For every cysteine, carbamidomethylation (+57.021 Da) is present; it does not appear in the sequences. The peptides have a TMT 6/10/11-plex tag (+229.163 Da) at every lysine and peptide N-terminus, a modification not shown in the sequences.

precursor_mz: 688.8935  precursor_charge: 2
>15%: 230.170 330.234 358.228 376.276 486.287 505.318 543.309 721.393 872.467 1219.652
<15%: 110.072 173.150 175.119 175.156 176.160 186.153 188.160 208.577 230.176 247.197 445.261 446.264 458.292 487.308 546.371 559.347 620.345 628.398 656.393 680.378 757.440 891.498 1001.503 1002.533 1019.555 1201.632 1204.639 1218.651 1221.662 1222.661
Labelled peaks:
ion	m/z
intact tag	230.170
y2+	505.318
b1+	358.228
y1+	376.276
b6+	872.467
b3+	543.309
a1+	330.234
b2+	486.287
y4+	721.393
b4+	656.393
a4+	628.398
y6+	891.498
y3+	620.345
y7-NH3+	1002.533
b7+	1001.503
b5+	757.440
a2+	458.292
y2-H2O+	487.308
y7+	1019.555
prec-NH3++	680.378
Match: QQGITDEK
Confidence in the match: 0.99
Modified residues: only the fixed ones; Bonds covered: 7 of 7; From protein: Sperm-associated antigen 1 (SPAG1, Q07617); Species: Homo sapiens; Observed mass: 1375.772 Da

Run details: Taxonomy: Homo sapiens. Conditions of this sample: run type: fraction series; material: cells; fraction: 2. The proteins underwent trypsin digestion. Which instrument and fragmentation? Q Exactive HF and HCD.